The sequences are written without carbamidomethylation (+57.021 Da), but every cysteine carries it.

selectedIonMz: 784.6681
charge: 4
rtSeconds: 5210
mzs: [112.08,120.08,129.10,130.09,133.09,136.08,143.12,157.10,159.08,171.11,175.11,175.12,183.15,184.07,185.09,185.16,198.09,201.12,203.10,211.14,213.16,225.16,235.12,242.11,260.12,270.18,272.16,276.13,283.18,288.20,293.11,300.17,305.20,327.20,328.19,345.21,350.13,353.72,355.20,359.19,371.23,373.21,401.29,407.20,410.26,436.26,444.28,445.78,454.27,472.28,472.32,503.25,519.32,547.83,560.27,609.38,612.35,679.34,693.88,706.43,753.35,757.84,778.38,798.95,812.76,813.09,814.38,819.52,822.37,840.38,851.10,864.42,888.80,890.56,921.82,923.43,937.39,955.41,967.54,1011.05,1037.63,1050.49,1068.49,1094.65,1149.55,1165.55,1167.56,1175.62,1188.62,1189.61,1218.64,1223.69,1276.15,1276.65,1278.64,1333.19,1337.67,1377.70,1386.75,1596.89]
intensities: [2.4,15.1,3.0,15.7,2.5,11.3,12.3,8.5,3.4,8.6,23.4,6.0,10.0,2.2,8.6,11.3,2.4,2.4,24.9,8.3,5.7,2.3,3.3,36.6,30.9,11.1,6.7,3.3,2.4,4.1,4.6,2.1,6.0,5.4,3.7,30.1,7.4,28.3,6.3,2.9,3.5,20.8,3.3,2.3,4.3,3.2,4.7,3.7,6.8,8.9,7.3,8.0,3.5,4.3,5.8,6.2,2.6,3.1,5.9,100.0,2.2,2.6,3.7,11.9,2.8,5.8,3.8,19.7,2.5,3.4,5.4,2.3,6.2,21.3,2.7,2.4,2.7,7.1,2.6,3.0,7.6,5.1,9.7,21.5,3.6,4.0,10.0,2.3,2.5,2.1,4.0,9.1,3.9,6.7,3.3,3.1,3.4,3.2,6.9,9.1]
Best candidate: TTGIVLDSGDGVSHTVPIYEGFALPHAILR
Reliability: 0.99
Calculated mass: 3134.6400 Da
Mass error: +1.0 ppm
Matched intensity: 83%
Backbone bonds with an ion: 21 of 29
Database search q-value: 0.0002
Neutral mass: 3134.643 Da
Fragment assignments:
ion	m/z
y6+	706.43
b3-H2O+	242.11
b3+	260.12
a4+	345.21
y6++	353.72
b2+	203.10
a2+	175.11
y10+	1094.65
y8+	890.56
b4+	373.21
y7+	819.52
imm(F)	120.08
int(GI-CO)	143.12
y14++	798.95
imm(Y)	136.08
int(IV-CO)	185.16
int(GIV)	270.18
int(PI-CO)	183.15
y11+	1223.69
y14+	1596.89
b5+	472.28
int(GI)	171.11
b2-H2O+	185.09
int(GV)	157.10
int(PI)	211.14
int(PIYE)	503.25
y9+	1037.63
int(YEG)	350.13
y4+	472.32
y12+	1386.75
b5-H2O+	454.27
int(TGI)	272.16
y24++ 13C	1276.65
b4-H2O+	355.20
y5+	609.38
y5++	305.20
y1+	175.12
y12++	693.88
int(PIYEG)	560.27
y23+++ 13C	813.09
int(IV)	213.16
y24+++	851.10
a5+	444.28
int(YE)	293.11
y7++	410.26
y10++	547.83
y2+	288.20
y23++	1218.64
y24++	1276.15
y8++	445.78
int(VLD)	328.19
y9++	519.32
int(TGIV)	371.23
int(TG)	159.08
int(GFA)	276.13
y3+	401.29
int(PH)	235.12
int(GV-CO)	129.10
y18++	1011.05
y23+++	812.76
y26+++	921.82
y17++	967.54
y11++	612.35
int(TV)	201.12

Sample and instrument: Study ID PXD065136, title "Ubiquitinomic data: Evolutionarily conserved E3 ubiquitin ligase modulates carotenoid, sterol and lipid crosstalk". The origin of the sample is Phaffia rhodozyma. Sample conditions: strain: CBS 6938; material: cells; time: 12 h culture; extract: K-ε-GG ubiquitin remnant peptide enrichment. The peptides result from digestion with trypsin. Precursors were fragmented using HCD; instrument: Q Exactive HF-X.